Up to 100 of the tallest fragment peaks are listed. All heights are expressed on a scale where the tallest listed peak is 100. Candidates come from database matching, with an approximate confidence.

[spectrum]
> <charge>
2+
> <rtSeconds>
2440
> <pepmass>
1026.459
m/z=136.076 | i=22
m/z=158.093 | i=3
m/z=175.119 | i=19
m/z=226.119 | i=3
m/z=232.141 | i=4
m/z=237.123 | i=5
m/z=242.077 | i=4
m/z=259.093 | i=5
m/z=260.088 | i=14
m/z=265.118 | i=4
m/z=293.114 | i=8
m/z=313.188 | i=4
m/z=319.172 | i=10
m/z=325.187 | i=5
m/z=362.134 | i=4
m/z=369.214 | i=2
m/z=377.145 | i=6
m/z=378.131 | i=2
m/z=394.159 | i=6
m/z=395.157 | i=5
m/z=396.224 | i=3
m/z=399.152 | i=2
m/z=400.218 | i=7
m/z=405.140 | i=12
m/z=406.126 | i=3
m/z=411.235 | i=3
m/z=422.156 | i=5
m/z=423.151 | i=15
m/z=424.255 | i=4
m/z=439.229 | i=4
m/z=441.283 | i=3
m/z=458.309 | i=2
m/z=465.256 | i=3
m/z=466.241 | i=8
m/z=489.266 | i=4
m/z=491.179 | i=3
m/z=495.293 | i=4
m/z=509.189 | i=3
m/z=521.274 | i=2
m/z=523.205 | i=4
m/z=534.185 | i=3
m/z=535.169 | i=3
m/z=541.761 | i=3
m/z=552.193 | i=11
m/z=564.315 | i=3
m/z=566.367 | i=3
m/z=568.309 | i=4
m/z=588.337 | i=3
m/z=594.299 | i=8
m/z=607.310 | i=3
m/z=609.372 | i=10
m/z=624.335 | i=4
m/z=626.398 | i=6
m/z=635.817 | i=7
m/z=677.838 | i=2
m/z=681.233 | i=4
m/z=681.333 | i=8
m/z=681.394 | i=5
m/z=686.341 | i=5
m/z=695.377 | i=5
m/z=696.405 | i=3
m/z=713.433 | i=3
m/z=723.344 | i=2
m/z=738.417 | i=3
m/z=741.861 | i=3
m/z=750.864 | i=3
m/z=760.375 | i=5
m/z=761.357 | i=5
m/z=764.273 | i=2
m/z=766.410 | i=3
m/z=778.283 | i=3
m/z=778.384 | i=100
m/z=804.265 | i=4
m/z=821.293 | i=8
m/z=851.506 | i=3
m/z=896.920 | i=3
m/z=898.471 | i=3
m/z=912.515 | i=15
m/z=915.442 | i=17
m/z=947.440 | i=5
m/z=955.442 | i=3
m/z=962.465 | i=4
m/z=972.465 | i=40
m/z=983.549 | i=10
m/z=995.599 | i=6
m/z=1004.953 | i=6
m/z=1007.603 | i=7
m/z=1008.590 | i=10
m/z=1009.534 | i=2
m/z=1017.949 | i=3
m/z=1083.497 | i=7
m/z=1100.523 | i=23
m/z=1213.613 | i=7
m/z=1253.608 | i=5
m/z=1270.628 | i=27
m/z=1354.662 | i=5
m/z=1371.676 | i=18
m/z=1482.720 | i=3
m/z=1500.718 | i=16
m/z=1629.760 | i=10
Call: [Carbamyl]-DTYEETGLQGHPSQFSGR
Confidence in the match: 99%
Could also be: nothing close
Molecular formula: C86H126N26O33 | Monoisotopic mass: 2050.8981 Da | Intensity explained: 72% | Backbone bonds with an ion: 17 of 17 | Protein: Ribonuclease P protein subunit p40 (RPP40, O75818) | Residues: 122-139 | Species: Homo sapiens | Residues the ladder does not order: none
Identified fragments: 778.38 y7 | 972.47 y9 | 1270.63 y12 | 1100.52 y10 | 136.08 imm Y | 175.12 y1 | 1371.68 y13 | 915.44 y8 | 1500.72 y14 | 423.15 b3 | 260.09 b2 | 405.14 b3-H2O | 552.19 b4 | 1629.76 y15 | 319.17 y3 | 821.29 b7-H2O | 594.30 y5 | 681.33 y6 | 293.11 internal-YE | 466.24 y4 | 1213.61 y11 | 400.22 internal-TGLQ | 1083.50 y10-NH3 | 635.82 y12^2 | 394.16 internal-TYE | 761.36 y7-NH3 | 947.44 y17^2 | 686.34 y13^2 | 237.12 internal-TY-CO | 1354.66 y13-NH3 | 422.16 internal-YEE | 1253.61 y12-NH3 | 760.38 y7-H2O | 395.16 a3 | 259.09 internal-EE | 681.23 b5 | 242.08 b2-H2O | 232.14 y2 | 265.12 internal-TY | 523.21 internal-TYEE | 955.44 y9-NH3 | 1017.95 p-NH3^2 | 750.86 y14^2 | 1482.72 y14-H2O | 741.86 y14-H2O^2 | 607.31 y11^2 | 158.09 y1-NH3 | 534.19 b4-H2O | 896.92 y16^2 | 541.76 y10-H2O^2 | 764.27 b6-H2O

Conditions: This sample is of Homo sapiens origin. Sample details: clinical group: histologically normal; time: adult; material: CD4+ T cells; extract: basic reversed-phase peptide fractionation; method: basic reversed-phase fractionation, LTQ Orbitrap Elite; fraction: 22. The peptides come from proteins digested with trypsin. The experiment used HCD for fragmentation.